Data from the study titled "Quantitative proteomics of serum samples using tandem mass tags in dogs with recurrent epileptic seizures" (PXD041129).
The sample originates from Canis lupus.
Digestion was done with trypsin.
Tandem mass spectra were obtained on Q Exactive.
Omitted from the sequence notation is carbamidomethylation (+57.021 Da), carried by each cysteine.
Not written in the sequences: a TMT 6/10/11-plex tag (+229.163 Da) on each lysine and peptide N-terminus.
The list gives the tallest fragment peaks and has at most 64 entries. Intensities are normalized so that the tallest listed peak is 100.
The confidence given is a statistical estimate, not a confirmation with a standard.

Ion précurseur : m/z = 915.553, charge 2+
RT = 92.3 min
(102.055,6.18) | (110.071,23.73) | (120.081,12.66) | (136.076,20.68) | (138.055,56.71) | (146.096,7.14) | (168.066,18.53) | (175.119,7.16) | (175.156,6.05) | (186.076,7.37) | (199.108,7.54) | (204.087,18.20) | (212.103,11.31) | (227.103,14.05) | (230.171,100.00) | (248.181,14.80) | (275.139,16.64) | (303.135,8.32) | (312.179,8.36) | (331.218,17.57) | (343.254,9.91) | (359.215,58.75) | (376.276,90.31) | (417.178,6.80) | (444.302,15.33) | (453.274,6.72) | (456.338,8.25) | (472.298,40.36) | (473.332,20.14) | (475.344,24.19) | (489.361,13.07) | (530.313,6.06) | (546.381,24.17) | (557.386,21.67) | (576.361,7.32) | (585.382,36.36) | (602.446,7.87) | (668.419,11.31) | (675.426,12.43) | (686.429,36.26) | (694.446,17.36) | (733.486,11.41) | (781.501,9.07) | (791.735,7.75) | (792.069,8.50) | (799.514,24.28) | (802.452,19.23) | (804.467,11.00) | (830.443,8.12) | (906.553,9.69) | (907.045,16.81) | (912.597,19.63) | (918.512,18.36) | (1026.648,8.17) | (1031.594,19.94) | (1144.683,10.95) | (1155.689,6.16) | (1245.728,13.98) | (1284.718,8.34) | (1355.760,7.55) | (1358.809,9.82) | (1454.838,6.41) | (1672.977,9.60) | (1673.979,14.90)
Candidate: EILTLLNEEAVK
Confidence: confident
Theoretical neutral mass: 1829.0916 Da
Share of listed intensity explained: 61%
Cleavages seen: 11 of 11
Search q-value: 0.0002
Source protein: Alpha-2-macroglobulin (A2M, A0A8C0PDB0)
Location: 1166-1177
Organism: Canis lupus
Precursor neutral mass: 1829.091 Da
Residues whose order the peaks leave open: none
What each peak is: 376.28 [y1 +K], 475.34 [y2 +V], 546.38 [y3 +A], 675.43 [y4 +E], 804.47 [y5 +E], 918.51 [y6 +N], 1031.59 [y7 +L], 1144.68 [y8 +L], 1245.73 [y9 +T], 1358.81 [y10 +L], 359.22 [b1 +E], 472.30 [b2 +I], 585.38 [b3 +L], 686.43 [b4 +T], 799.51 [b5 +L], 912.60 [b6 +L], 1026.65 [b7 +N], 1155.69 [b8 +E], 1284.72 [b9 +E], 1355.76 [b10 +A], 1454.84 [b11 +V], 668.42 [b4-H2O], 781.50 [b5-H2O], 331.22 [a1], 444.30 [a2], 557.39 [a3], 906.55 [p-H2O++], 907.05 [p-NH3++], 102.06 [imm E], 230.17 [intact tag]